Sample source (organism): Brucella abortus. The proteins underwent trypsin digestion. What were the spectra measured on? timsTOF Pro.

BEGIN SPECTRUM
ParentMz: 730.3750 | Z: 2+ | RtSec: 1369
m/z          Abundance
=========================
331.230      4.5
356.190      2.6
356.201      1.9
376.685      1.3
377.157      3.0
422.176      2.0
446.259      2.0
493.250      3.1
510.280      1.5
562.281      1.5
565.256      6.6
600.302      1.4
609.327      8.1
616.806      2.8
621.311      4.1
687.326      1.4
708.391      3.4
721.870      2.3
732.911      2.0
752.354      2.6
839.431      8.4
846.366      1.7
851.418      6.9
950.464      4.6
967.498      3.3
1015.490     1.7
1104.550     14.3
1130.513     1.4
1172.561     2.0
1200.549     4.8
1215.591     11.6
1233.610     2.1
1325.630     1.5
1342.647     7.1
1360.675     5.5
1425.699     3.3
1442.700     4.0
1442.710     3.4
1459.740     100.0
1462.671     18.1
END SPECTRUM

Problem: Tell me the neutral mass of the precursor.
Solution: From (m/z − 1.00728) × 2 we get 1458.735 Da.

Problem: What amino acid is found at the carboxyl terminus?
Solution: That is lysine (K).

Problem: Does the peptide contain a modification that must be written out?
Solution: No modifications to list.

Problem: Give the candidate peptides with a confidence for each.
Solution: VQQHQMVYDALK
Match probability: 99%
Next best: n/a

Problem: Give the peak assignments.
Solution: 331.230 y3, 356.190 b3, 376.685 b6^2, 446.259 y4, 493.250 b4, 565.256 b9^2, 609.327 y5, 616.806 y10^2, 621.311 b5, 708.391 y6, 721.870 prec-NH3^2, 752.354 b6, 839.431 y7, 851.418 b7, 950.464 y8-NH3, 967.498 y8, 1104.550 y9, 1200.549 b10, 1215.591 y10-NH3, 1342.647 y11-H2O, 1360.675 y11, 1459.740 prec

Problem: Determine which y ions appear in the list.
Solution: y3, y4, y5, y6, y7, y8, y9, y10 and y11.